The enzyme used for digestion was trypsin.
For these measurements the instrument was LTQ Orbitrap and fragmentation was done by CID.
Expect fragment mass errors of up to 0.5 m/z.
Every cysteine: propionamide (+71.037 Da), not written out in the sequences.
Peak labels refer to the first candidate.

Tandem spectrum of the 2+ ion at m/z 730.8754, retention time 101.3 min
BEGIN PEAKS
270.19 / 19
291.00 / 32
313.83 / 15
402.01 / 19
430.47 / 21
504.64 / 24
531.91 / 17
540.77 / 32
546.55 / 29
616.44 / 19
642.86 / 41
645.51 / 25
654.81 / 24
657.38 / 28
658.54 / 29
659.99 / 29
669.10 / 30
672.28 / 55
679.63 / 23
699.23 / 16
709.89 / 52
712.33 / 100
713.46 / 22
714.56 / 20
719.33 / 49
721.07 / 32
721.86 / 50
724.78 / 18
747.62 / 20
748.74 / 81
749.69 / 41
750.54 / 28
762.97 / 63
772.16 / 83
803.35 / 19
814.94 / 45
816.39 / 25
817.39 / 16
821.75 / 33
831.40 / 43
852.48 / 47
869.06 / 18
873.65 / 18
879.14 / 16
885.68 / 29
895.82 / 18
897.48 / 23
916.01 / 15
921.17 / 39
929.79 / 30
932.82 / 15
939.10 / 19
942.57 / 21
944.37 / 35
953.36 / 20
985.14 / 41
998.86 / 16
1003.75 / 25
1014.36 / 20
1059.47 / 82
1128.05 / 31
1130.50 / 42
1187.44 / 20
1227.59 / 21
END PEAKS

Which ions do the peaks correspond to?
y7 645.51, y9 831.40, y10 944.37, y11 1059.47, y12 1130.50, y13 1187.44, y14++ 659.99, b5 402.01, b9 816.39, b11 1014.36, b14 1227.59, y8-NH3 699.23, b10-H2O 897.48, precursor-H2O++ 721.86, b9 isotope 817.39

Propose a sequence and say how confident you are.
AAMGADLDAVVAAASK [0.99]

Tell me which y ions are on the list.
y7, y9, y10, y11, y12, y13 and y14.

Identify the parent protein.
Dihydroxyacetone kinase subunit DhaK (CPZ25_014550, A0A4P9CD33), residues 168 to 183.

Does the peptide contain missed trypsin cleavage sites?
Count: 0.